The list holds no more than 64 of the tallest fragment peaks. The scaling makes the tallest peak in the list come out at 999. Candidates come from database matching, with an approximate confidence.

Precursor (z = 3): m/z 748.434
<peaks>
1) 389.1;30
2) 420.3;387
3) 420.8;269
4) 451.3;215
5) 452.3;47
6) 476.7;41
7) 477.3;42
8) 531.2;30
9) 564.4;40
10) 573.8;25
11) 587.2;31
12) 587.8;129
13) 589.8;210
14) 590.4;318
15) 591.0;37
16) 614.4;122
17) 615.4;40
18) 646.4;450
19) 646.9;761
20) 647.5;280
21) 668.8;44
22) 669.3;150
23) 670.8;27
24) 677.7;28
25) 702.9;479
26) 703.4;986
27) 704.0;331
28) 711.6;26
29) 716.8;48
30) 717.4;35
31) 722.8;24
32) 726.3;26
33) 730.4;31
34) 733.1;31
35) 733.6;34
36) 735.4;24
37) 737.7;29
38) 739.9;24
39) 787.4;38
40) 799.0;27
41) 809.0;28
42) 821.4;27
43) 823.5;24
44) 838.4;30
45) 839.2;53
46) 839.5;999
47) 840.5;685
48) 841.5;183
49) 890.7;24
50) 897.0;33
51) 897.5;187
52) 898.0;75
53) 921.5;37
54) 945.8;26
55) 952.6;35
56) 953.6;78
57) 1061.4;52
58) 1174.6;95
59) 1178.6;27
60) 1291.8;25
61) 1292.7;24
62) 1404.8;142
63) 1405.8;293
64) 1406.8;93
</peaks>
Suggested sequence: (+304.21)-SLLGYDPQILQM(+15.99)LK(+304.21), very strong
Molecular formula: C90[13C]14H173N19[15N]4O28S | Bonds covered: 8 of 13 | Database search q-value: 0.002 | Protein: Fibrinogen silencer-binding protein (FSBP, O95073) | Position in protein: 227-240 | Protein's organism: Homo sapiens
Matched peaks:
m/z 420.3: y4^2+
m/z 451.3: y1
m/z 452.3: y1 isotope
m/z 476.7: y5^2+
m/z 564.4: y2
m/z 589.8: b8^2+
m/z 646.4: b9^2+ or y8^2+
m/z 702.9: b10^2+
m/z 711.6: y3
m/z 838.4: b5
m/z 839.5: y4
m/z 897.5: b13^2+
m/z 952.6: y5
m/z 953.6: b6
m/z 1178.6: b8
m/z 1291.8: b9
m/z 1292.7: b9 isotope
m/z 1404.8: b10
m/z 1405.8: y9
m/z 1406.8: y9 isotope

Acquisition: The sample comes from Homo sapiens. OOPS (AGPC phase partition) interfaces and inputs solubilised in RapiGest, reduced, alkylated, trypsin digested, TMTpro labelled, high-pH reverse-phase fractionated; nano-LC C18 on Orbitrap Eclipse, DDA with TMT MS2/MS3. Experimental condition: material: cultured cells; mixed conditions: mesothelioma patient-derived cell lines 7T, 8T, 13T and healthy primary control cells. Proteolysis: trypsin. Precursors were fragmented using CID. Fragment tolerance: 0.5 m/z.